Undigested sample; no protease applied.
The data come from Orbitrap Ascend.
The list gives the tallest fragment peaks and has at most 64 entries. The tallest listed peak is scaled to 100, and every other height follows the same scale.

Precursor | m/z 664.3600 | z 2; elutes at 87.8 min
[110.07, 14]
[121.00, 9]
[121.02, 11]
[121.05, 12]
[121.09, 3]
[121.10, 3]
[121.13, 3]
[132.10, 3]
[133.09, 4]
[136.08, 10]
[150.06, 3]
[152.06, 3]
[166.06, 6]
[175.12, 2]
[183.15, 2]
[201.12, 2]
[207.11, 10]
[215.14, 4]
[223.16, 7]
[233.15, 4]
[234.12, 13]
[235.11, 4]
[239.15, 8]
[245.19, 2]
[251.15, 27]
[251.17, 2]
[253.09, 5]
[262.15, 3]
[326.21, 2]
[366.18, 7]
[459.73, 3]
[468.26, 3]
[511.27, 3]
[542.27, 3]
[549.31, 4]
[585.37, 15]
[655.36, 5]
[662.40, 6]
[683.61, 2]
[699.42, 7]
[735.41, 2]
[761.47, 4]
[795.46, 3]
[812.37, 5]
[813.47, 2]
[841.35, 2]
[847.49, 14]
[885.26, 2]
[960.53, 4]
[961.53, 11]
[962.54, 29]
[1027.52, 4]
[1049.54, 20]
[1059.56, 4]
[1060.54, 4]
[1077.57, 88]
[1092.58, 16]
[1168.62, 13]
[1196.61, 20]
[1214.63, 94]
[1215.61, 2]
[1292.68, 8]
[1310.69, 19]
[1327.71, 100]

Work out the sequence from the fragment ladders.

Since the precursor at m/z 664.3600 has charge 2+, its neutral mass is 1326.705 Da.

For the y series, read from the C-terminus and start from water plus a proton (19.018):
y1 132.10: +113.08 = L/I
y 549.31: +417.21 = an unread stretch
y 662.40: +113.09 = L/I
y 761.47: +99.07 = V
y 962.54: +201.07 = a gap that may be N + S (this step gives no order)
y 1077.57: +115.03 = D
y 1214.63: +137.06 = H
From: last y ion; to: whole peptide (MH+); difference: 113.08 = L/I

b series (read from the N-terminus; start 1.007, a proton):
b2 251.15: +250.14 = a gap that may be H + L/I (this step gives no order)
b3 366.18: +115.03 = D
b 1049.54: +683.36 = an unread stretch
b 1196.61: +147.07 = F
Step from the final b ion to the whole peptide (MH+ - H2O): 113.09 = L/I

Between the cleavages of b 1049.54 and y 549.31, by the precursor mass: 270.13 = a gap that may be N + R (this step gives no order)

From these steps alone: LHD<gap 201.07>VL<gap 270.13>FL. I and L are not distinguished.

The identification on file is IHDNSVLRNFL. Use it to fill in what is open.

Gap 201.07 -> NS (201.075)
Gap 270.13 -> RN (270.144)
Its calculated mass is 1326.704 Da, and the precursor gives 1326.705.

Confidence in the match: 99%
Explained peaks: {"y1+": 132.10, "y4+": 549.31, "y5+": 662.40, "y6+": 761.47, "y8+": 962.54, "y9+": 1077.57, "y10+": 1214.63, "b2+": 251.15, "b3+": 366.18, "b8++": 468.26, "b9+": 1049.54, "b10+": 1196.61, "y9-H2O+": 1059.56, "y9-NH3+": 1060.54, "a2+": 223.16, "a10+": 1168.62, "parent-H2O++": 655.36, "parent+": 1327.71, "internal HD": 253.09, "immonium H": 110.07}